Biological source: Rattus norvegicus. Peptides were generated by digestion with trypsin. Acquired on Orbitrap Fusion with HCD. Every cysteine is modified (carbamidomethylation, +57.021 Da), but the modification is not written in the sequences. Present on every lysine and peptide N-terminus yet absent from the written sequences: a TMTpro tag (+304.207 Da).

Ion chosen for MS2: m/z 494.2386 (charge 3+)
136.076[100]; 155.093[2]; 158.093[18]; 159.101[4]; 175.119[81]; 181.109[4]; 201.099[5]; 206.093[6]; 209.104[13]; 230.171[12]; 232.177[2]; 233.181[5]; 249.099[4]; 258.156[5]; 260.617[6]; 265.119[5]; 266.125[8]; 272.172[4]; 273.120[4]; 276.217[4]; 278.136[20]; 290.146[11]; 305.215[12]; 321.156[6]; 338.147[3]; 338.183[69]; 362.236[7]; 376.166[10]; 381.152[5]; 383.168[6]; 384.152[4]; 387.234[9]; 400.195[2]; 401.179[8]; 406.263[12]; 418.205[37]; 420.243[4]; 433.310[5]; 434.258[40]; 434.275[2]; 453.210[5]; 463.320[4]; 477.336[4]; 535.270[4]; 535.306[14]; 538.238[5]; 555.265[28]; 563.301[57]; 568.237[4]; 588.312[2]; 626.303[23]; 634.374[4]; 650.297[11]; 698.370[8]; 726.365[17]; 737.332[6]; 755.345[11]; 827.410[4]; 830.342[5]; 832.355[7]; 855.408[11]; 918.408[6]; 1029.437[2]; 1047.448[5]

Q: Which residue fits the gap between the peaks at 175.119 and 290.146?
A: Here the gap is 115.027, a match for aspartate (D) with its residue mass of 115.027.

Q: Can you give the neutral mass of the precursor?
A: Take the m/z, subtract 1.00728, multiply what remains by 3, and you get 1479.694 Da.

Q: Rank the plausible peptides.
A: EEYEAHQDR
Match confidence: 0.99

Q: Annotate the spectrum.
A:
136.08 immonium Y
158.09 y1-NH3
175.12 y1
181.11 int(AH-CO)
209.10 int(AH)
266.13 int(HQ)
273.12 y2-NH3
278.14 y4++
290.15 y2
305.22 whole tag
338.15 int(EAH)
381.15 int(HQD)
400.20 y3-H2O
401.18 y3-NH3
406.26 a1
418.21 y3
434.26 b1
535.31 a2
538.24 y4-NH3
555.27 y4
563.30 b2
626.30 y5
698.37 a3
726.37 b3
737.33 y6-H2O
755.35 y6
827.41 a4
855.41 b4
918.41 y7
1029.44 y8-H2O
1047.45 y8

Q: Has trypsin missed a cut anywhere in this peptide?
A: There are none.

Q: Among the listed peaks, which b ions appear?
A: b1, b2, b3 and b4.

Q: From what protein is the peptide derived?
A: E3 ubiquitin-protein ligase RING1 (Ring1, Q6MGB6), residues 115 to 123.